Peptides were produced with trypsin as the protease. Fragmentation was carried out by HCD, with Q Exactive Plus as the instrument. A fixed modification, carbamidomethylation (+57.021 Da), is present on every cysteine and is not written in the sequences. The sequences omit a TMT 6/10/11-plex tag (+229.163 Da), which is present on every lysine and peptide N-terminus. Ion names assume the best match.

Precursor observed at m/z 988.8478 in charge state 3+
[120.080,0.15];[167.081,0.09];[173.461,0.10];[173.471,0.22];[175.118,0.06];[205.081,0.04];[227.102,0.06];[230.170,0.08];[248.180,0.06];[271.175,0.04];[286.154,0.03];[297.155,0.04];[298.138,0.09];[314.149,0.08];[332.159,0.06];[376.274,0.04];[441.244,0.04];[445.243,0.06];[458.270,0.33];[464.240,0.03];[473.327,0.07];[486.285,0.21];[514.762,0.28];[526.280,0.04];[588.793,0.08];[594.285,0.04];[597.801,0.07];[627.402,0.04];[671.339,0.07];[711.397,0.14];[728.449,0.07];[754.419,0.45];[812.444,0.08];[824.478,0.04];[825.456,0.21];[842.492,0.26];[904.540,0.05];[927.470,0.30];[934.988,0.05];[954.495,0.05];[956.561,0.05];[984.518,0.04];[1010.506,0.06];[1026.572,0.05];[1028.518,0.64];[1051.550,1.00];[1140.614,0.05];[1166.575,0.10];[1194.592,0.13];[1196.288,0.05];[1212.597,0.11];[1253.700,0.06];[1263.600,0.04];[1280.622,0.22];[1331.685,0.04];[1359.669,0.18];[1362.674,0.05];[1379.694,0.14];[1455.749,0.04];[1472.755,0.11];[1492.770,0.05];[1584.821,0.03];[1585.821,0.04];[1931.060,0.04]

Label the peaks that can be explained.
175.118 → y1
458.270 → y4
754.419 → y7
825.456 → y8
954.495 → y9
1051.550 → y10
526.280 → y10++
1166.575 → y11
1280.622 → y12
1379.694 → y13
1492.770 → y14
486.285 → b2
711.397 → b4
812.444 → b5
927.470 → b6
1028.518 → b7
1212.597 → b9
1359.669 → b10
1472.755 → b11
441.244 → y4-NH3
1263.600 → y12-NH3
1010.506 → b7-H2O
1194.592 → b9-H2O
227.102 → int. PE
297.155 → int. PAQ
298.138 → int. PEA
314.149 → int. PSF-H2O
332.159 → int. PSF
445.243 → int. PSFI
594.285 → int. PEAPAQ
120.080 → F immonium
230.170 → tag ion

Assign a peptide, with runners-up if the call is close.
QQPQTDTPSFIIVNDPEAPAQPSVR
Match confidence: 0.99

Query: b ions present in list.
b2, b4, b5, b6, b7, b9, b10 and b11.

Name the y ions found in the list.
y1, y4, y7, y8, y9, y10, y11, y12, y13 and y14.